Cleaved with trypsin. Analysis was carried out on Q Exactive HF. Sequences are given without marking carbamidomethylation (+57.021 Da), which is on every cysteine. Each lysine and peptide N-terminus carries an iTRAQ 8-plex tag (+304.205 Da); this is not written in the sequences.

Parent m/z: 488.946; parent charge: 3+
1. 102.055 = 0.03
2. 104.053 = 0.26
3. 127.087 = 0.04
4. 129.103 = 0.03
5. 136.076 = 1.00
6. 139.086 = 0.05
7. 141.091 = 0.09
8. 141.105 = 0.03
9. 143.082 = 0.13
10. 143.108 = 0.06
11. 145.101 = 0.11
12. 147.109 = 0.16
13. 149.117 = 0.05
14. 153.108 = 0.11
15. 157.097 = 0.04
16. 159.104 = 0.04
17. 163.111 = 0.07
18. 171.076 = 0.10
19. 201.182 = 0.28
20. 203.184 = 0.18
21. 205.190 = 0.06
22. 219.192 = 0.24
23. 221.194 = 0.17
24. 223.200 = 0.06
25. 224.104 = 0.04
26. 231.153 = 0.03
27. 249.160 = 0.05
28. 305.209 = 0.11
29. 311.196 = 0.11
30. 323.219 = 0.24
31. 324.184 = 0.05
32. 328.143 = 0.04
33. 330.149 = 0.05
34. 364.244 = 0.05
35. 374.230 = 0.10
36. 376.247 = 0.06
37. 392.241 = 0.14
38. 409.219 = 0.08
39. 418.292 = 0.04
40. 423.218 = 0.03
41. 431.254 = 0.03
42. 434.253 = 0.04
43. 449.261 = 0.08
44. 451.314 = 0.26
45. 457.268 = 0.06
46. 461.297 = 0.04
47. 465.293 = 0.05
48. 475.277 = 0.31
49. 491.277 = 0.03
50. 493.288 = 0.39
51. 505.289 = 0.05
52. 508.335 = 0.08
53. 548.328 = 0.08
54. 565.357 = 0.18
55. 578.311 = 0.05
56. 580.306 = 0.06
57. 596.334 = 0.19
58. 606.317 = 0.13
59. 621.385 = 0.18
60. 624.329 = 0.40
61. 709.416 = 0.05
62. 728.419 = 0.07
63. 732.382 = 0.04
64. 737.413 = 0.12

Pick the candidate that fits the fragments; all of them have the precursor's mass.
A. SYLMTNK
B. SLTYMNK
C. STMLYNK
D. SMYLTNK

Answer: C
A count of matched b and y ions gives 3 for A, 3 for B, 7 for C and 3 for D.

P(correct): 99%
Matched peaks:
- imm. M, 104.05
- imm. Y, 136.08
- intact tag, 305.21
- a1, 364.24
- b1, 392.24
- y1, 451.31
- a2, 465.29
- b2-H2O, 475.28
- b2, 493.29
- y2-NH3, 548.33
- y2, 565.36
- a3, 596.33
- b3-H2O, 606.32
- b3, 624.33
- a4, 709.42
- y3, 728.42
- b4, 737.41